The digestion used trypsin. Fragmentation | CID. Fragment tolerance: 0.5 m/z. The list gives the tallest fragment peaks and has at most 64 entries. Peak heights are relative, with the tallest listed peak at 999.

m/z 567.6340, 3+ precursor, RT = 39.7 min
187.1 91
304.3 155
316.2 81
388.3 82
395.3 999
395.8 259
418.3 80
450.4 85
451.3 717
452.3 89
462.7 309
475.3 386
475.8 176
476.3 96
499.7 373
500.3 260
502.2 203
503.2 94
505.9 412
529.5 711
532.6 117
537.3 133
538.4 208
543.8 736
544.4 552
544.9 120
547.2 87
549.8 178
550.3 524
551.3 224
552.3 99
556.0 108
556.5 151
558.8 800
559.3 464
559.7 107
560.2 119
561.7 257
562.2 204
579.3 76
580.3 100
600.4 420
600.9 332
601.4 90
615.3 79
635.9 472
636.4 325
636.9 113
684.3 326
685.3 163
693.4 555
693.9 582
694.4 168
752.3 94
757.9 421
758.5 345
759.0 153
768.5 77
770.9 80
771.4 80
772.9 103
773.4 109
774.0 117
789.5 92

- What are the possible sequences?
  {"DAEDALHNLDRK(+304.21)": 0.99}

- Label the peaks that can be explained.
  {"b2": 187.1, "b3": 316.2, "y1": 451.3, "y1 iso1": 452.3, "y9^3": 462.7, "b5": 502.2, "y10^3": 505.9, "y11^3": 529.5, "y6^2": 543.8, "parent-H2O^3": 561.7, "y7^2": 600.4, "b6": 615.3, "y8^2": 635.9, "y9^2": 693.9, "b7": 752.3, "y10^2": 757.9}

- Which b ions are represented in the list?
  b2, b3, b5, b6 and b7.

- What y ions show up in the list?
  y1, y6, y7, y8, y9, y10 and y11.

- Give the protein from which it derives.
  Serine/arginine-rich splicing factor 10 (SRSF10, O75494), residues 63 to 74.